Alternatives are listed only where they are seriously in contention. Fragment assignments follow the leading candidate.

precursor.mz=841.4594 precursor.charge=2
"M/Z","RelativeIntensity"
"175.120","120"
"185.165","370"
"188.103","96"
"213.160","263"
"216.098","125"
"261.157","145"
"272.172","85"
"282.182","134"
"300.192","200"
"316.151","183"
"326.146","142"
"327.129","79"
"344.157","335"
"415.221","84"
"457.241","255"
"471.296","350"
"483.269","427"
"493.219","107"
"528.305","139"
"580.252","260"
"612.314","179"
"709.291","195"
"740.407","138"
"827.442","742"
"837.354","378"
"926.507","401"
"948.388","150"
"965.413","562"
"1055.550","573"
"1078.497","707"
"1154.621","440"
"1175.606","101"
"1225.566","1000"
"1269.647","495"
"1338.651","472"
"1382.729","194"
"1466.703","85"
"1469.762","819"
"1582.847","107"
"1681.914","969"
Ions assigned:
y1 +R	175.120
y2 +P	272.172
y4 +PN	483.269
y5 +E	612.314
y6 +K	740.407
y7 +S	827.442
y8 +V	926.507
y9 +E	1055.550
y10 +V	1154.621
y11 +D	1269.647
y12 +L	1382.729
y13 +S	1469.762
y14 +I	1582.847
b2 +VI	213.160
b3 +S	300.192
b5 +LD	528.305
b3-H2O	282.182
a2	185.165
p	1681.914
int SLD	316.151
int SLDV	415.221
ID: VISLDVEVSKEPNPR (0.99)
Modifications: none
Molecular formula: C73H124N20O25
Monoisotopic mass: 1680.9046 Da
Error: -0.2 ppm
Bond coverage: 13 of 14
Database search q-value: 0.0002
Order not fixed by the main ion series: P12-N13

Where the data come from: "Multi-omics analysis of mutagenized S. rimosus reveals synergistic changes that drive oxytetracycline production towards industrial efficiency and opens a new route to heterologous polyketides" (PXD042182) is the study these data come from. Sample from Streptomyces rimosus subsp. rimosus. Sample details: material: cells. Digested with trypsin. MS/MS acquired on Q Exactive HF. Processing: isotope clusters collapsed and converted to charge 1; other peaks left as measured.